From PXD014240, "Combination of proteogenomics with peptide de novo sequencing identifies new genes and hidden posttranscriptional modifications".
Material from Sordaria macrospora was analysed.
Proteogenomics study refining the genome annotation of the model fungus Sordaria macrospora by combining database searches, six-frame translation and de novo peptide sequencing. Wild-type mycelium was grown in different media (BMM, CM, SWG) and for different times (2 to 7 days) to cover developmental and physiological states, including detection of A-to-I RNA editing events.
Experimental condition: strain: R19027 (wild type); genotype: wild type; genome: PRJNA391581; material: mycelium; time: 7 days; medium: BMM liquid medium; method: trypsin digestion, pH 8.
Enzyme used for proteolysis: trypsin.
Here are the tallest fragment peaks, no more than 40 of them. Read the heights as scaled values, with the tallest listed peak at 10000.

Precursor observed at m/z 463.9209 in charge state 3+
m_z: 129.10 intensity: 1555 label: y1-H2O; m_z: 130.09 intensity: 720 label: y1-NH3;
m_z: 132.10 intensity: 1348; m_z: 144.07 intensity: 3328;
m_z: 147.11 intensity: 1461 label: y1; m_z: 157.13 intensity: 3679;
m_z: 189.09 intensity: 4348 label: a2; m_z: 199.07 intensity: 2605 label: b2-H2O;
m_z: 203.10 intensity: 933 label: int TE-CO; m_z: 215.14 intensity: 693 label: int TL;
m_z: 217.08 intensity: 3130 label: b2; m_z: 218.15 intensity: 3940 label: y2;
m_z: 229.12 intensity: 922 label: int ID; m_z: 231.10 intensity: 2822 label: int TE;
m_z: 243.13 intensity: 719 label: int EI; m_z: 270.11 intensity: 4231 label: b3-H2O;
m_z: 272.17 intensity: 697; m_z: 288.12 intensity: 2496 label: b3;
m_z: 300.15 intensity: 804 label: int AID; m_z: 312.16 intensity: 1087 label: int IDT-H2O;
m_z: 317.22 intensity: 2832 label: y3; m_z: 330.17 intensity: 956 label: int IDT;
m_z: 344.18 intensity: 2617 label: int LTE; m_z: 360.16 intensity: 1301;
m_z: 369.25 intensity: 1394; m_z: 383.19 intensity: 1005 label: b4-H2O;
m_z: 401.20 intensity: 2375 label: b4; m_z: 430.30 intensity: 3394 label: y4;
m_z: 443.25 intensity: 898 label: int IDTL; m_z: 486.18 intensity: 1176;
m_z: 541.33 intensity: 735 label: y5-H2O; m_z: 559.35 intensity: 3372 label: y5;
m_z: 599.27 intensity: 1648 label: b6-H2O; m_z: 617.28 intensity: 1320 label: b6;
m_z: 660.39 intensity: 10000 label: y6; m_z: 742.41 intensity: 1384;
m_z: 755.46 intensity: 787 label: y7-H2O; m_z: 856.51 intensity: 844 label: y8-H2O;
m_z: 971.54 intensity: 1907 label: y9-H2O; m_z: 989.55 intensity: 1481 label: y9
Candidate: DTAIDTLTEIVAK - almost certain
PTMs: none
Chemical formula: C60H104N14O23
Calculated mass: 1388.7399 Da
Explained intensity: 83%
Cleavages seen: 10 of 12
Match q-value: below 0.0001
Protein: Exportin-T (SMACR_02296, A0A8S8ZLK7)
Position in protein: 261-273
Species: Sordaria macrospora
Neutral mass: 1388.741 Da
Order not fixed by the main ion series: D1-T2, D5-T6